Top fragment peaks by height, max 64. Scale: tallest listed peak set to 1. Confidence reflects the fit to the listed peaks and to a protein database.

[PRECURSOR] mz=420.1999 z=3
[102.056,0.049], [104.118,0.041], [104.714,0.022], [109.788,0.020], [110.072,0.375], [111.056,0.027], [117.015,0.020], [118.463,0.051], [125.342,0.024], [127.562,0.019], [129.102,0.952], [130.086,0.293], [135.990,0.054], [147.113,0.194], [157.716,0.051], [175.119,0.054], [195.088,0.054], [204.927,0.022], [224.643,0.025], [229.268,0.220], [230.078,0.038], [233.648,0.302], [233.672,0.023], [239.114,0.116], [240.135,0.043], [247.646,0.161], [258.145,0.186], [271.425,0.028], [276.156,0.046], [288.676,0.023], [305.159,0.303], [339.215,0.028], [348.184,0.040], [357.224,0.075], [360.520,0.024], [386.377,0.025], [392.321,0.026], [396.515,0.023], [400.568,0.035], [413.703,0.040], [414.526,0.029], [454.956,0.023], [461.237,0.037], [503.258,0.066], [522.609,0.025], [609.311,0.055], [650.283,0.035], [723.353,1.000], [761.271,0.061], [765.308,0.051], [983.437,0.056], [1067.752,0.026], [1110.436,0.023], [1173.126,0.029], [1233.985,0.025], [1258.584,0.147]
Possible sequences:
1) RLSHDNMEEK (high)
Modified residues: none
Chemical formula: C50H83N17O19S
Calculated monoisotopic mass: 1257.5772 Da
Share of listed intensity explained: 70%
Protein match: Serine/threonine-protein phosphatase 1 regulatory subunit 10 (Ppp1r10, Q80W00)
Taxon: Mus musculus
Interpreted peaks: 723.353 b6 | 129.102 y1-H2O | 110.072 H immonium | 305.159 b5^2 | 130.086 y1-NH3 | 147.113 y1 | 258.145 y2-H2O | 247.646 b4^2 | 1258.584 prec | 357.224 b3 | 983.437 b8 | 609.311 b5 | 765.308 y6 | 102.056 E immonium | 276.156 y2 | 230.078 internal-DN | 650.283 y5 | 414.526 prec-NH3^3 | 339.215 b3-H2O

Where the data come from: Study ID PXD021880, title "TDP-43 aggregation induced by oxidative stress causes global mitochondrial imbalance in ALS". The sample was obtained from Mus musculus. The enzyme used for digestion was trypsin. Spectra from Q Exactive HF. Fragment m/z values are singly charged equivalents where a charge could be assigned, and as recorded otherwise.